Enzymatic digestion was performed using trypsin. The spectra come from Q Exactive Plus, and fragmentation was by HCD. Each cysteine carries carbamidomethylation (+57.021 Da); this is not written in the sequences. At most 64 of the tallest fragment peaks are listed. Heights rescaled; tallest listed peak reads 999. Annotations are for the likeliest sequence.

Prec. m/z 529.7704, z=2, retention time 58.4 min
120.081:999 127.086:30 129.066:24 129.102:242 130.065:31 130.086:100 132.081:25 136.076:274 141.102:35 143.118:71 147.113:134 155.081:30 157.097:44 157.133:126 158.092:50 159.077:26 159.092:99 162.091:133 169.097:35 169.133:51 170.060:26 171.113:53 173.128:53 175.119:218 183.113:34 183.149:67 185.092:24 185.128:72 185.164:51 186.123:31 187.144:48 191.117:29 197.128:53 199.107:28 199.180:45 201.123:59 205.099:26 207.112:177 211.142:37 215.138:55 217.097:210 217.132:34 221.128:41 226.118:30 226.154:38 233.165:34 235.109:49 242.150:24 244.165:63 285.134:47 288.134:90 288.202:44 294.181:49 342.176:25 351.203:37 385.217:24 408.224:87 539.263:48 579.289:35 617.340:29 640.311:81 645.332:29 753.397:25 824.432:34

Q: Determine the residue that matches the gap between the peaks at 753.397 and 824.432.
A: A gap of 71.035 fits alanine (A), residue mass 71.037.

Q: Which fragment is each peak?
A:
mz,ion
147.113,y1
294.181,y2
351.203,y3
408.224,y4
539.263,y5
640.311,y6
753.397,y7
824.432,y8
235.109,b2
129.102,y1-H2O
130.086,y1-NH3
217.097,b2-H2O
288.134,b3-H2O
207.112,a2
157.133,int(AI-CO)
159.077,int(SA)
185.128,int(AI)
187.144,int(IT-CO)
197.128,int(IT-H2O)
205.099,int(GF)
215.138,int(IT)
120.081,immonium F

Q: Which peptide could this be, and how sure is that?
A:
- FSAITMGGFK (confidence 99%)

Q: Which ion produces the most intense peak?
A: m/z 120.081 = immonium F; the immonium ion of phenylalanine.

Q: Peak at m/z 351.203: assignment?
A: Ion y3 is the peak at m/z 351.203: the last 3 residues (GFK), charge 1+.

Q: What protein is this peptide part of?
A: Cold shock-like protein CspA (CRU78_01860, A0A6A7RR16, Candidatus Accumulibacter), residues 31 to 40 (not unique: other genes encoding it, 1).

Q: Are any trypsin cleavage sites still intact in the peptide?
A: There are none.